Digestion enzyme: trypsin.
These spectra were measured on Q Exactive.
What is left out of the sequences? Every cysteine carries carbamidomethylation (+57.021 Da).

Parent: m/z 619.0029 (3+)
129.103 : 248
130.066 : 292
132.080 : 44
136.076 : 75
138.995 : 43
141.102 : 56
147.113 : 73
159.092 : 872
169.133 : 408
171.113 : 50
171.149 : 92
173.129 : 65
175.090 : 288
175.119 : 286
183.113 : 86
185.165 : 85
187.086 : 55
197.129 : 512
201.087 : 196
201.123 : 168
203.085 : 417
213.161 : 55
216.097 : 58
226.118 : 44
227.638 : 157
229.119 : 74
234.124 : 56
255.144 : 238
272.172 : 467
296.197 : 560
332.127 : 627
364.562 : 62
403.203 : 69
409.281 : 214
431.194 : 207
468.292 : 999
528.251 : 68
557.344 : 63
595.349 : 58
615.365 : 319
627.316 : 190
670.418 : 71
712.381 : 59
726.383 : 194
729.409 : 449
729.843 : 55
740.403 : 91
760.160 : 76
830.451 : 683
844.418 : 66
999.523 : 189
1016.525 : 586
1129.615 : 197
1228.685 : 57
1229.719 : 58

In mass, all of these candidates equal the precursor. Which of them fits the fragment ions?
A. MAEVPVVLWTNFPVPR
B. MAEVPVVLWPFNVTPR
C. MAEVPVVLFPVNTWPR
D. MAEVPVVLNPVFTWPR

A
How many b and y ions does each candidate match? 15 for A, 12 for B, 11 for C and 11 for D.

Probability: 99%
Peak identities: 175.119 is y1; 272.172 is y2; 468.292 is y4; 615.365 is y5; 729.409 is y6; 830.451 is y7; 1016.525 is y8; 1129.615 is y9; 1228.685 is y10; 203.085 is b2; 332.127 is b3; 431.194 is b4; 528.251 is b5; 627.316 is b6; 726.383 is b7; 255.144 is y2-NH3; 712.381 is y6-NH3; 175.090 is a2; 403.203 is a4; 169.133 is int VP-CO; 185.165 is int VL-CO; 197.129 is int VP; 201.087 is int AE; 201.123 is int EV-CO; 213.161 is int VL; 216.097 is int TN; 229.119 is int EV; 296.197 is int VPV; 409.281 is int PVVL; 159.092 is imm(W)